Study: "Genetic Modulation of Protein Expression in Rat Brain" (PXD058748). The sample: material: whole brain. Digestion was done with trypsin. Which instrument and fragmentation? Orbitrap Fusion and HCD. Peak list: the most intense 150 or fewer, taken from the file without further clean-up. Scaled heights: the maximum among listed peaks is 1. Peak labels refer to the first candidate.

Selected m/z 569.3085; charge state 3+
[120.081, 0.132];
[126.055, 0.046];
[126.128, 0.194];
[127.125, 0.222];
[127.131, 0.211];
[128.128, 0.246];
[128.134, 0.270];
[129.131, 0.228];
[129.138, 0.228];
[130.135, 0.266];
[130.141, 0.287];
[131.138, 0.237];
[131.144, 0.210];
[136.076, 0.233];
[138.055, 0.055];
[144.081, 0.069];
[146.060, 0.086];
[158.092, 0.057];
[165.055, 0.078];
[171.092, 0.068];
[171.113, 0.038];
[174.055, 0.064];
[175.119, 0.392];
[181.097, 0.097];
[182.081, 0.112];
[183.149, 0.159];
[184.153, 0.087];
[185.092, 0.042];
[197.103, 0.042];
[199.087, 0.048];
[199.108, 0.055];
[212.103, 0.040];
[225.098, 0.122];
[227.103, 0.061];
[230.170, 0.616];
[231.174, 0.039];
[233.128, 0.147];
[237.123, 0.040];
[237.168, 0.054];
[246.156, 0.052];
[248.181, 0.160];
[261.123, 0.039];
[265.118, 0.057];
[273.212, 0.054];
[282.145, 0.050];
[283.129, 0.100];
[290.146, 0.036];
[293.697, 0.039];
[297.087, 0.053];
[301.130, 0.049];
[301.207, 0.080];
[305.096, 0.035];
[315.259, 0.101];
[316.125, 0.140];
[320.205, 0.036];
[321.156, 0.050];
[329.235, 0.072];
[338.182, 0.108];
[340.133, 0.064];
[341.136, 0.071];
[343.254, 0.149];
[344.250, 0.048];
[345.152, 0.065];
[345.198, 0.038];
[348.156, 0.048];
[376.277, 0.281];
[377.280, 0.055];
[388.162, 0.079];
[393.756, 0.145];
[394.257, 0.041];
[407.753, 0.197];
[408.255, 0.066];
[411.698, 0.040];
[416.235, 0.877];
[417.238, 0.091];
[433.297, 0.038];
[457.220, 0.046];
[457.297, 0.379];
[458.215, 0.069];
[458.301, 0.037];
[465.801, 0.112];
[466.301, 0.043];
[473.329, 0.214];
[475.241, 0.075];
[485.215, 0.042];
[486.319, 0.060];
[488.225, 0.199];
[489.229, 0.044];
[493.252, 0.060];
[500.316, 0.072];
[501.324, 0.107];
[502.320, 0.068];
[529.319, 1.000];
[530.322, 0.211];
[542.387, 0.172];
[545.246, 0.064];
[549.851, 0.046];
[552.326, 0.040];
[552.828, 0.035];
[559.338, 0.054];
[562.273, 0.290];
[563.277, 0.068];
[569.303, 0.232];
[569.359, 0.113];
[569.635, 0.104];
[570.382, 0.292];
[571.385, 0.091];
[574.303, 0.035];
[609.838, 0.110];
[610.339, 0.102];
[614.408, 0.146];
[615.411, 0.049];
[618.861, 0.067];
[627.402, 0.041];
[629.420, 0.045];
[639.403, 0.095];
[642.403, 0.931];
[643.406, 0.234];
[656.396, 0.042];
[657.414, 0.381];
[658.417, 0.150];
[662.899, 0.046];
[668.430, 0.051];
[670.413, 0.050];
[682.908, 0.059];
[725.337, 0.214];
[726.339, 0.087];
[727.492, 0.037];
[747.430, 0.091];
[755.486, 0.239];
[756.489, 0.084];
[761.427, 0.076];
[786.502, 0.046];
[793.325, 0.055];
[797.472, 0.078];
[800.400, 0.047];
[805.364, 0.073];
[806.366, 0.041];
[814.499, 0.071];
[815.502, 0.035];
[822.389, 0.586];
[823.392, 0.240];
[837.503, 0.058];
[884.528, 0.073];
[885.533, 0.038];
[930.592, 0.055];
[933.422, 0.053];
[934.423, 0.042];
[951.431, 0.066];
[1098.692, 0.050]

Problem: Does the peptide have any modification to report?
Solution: Yes, it bears a TMT 6/10/11-plex tag on the N-terminus.

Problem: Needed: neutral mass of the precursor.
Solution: 1704.904 Da, the result of (m/z minus 1.00728) times 3.

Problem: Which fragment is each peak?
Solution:
  126.13 tag reporter
  127.13 tag reporter
  127.13 tag reporter
  128.13 tag reporter
  128.13 tag reporter
  129.13 tag reporter
  129.14 tag reporter
  130.14 tag reporter
  130.14 tag reporter
  131.14 tag reporter
  131.14 tag reporter
  136.08 immonium Y
  158.09 y1-NH3
  175.12 y1
  197.10 SH-CO internal
  199.11 EP-CO internal
  225.10 SH internal
  227.10 EP internal
  230.17 whole tag
  231.17 whole tag isotope
  233.13 PY-CO internal
  261.12 PY internal
  273.21 a1
  301.13 HY internal
  301.21 b1
  321.16 y2-NH3
  338.18 y2
  348.16 PYS internal
  388.16 YSH internal
  411.70 y6++
  416.24 b2
  417.24 b2 isotope
  458.22 y3-NH3
  475.24 y3
  485.22 PYSH internal
  501.32 a3
  529.32 b3
  530.32 b3 isotope
  545.25 y4-NH3
  562.27 y4
  563.28 y4 isotope
  614.41 a4
  615.41 a4 isotope
  642.40 b4
  643.41 b4 isotope
  725.34 y5
  726.34 y5 isotope
  727.49 a5
  755.49 b5
  756.49 b5 isotope
  805.36 y6-NH3
  806.37 y6-NH3 isotope
  822.39 y6
  823.39 y6 isotope
  884.53 b6
  885.53 b6 isotope
  933.42 y7-H2O
  934.42 y7-H2O isotope
  951.43 y7

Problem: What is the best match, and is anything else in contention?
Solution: (tmt)-ADLLLEPYSHYR
P(correct): 99%
Close rivals: none

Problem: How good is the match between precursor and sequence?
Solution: With a calculated m/z of 569.3085, the error comes to -0.1 ppm.

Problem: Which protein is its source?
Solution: Myosin heavy chain 14 (Myh14, A0A8I6A9A3), residues 321 to 332.

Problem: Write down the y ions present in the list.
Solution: y1, y2, y3, y4, y5, y6 and y7.